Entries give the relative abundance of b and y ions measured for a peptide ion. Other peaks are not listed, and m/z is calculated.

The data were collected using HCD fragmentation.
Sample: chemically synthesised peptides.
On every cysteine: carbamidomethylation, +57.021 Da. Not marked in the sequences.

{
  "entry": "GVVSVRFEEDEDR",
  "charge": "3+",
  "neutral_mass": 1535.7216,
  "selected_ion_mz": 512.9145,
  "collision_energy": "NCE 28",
  "peaks": {"157.097": [10.0, "b2+"], "175.119": [5.0, "y1+"], "256.166": [3.0, "b3+"], "290.146": [4.0, "y2+"], "419.188": [4.0, "y3+"], "534.215": [2.0, "y4+"], "548.239": [3.0, "y8++"], "597.773": [14.0, "y9++"], "641.289": [75.0, "y10++"], "663.258": [2.0, "y5+"], "681.812": [3.0, "b12++"], "690.823": [100.0, "y11++"], "939.369": [1.0, "y7+"]}
}

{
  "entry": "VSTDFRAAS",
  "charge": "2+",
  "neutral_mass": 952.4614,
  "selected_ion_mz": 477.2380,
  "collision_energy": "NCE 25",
  "peaks": {"106.050": [6.0, "y1+"], "177.087": [3.0, "y2+"], "187.108": [49.0, "b2+"], "333.664": [2.0, "y6++"], "384.188": [15.0, "y7++"], "389.198": [2.0, "b7++"], "403.182": [3.0, "b4+"], "404.225": [6.0, "y4+"], "424.717": [4.0, "b8++"], "427.704": [9.0, "y8++"], "551.294": [40.0, "y5+"], "666.321": [38.0, "y6+"], "706.352": [2.0, "b6+"], "767.368": [100.0, "y7+"], "848.426": [4.0, "b8+"], "854.400": [79.0, "y8+"]}
}

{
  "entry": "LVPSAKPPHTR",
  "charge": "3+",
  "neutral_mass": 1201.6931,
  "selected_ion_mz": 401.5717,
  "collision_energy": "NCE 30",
  "peaks": {"175.119": [4.0, "y1+"], "213.160": [11.0, "b2+"], "255.643": [1.0, "y4++"], "276.167": [3.0, "y2+"], "304.169": [22.0, "y5++"], "368.217": [9.0, "y6++"], "403.735": [4.0, "y7++"], "413.226": [5.0, "y3+"], "447.251": [33.0, "y8++"], "495.778": [21.0, "y9++"], "510.278": [12.0, "y4+"], "607.331": [100.0, "y5+"], "735.426": [7.0, "y6+"], "806.463": [6.0, "y7+"], "893.495": [9.0, "y8+"]}
}

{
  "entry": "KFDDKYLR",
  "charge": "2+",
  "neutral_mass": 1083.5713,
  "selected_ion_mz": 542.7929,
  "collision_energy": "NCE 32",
  "peaks": {"175.119": [18.0, "y1+"], "276.171": [7.0, "b2+"], "288.203": [5.0, "y2+"], "347.698": [5.0, "y5++"], "391.198": [7.0, "b3+"], "405.211": [6.0, "y6++"], "451.266": [14.0, "y3+"], "478.745": [27.0, "y7++"], "506.225": [10.0, "b4+"], "579.361": [45.0, "y4+"], "634.320": [3.0, "b5+"], "694.388": [36.0, "y5+"], "809.415": [81.0, "y6+"], "910.467": [2.0, "b7+"], "956.484": [100.0, "y7+"]}
}

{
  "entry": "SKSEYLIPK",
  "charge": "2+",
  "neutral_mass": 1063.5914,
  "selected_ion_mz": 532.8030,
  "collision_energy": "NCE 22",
  "peaks": {"147.113": [4.0, "y1+"], "216.134": [65.0, "b2+"], "244.166": [87.0, "y2+"], "303.166": [4.0, "b3+"], "357.250": [8.0, "y3+"], "432.209": [4.0, "b4+"], "470.334": [2.0, "y4+"], "489.287": [10.0, "y8++"], "595.272": [2.0, "b5+"], "633.397": [8.0, "y5+"], "708.356": [9.0, "b6+"], "762.440": [10.0, "y6+"], "821.440": [57.0, "b7+"], "849.472": [100.0, "y7+"], "918.493": [2.0, "b8+"]}
}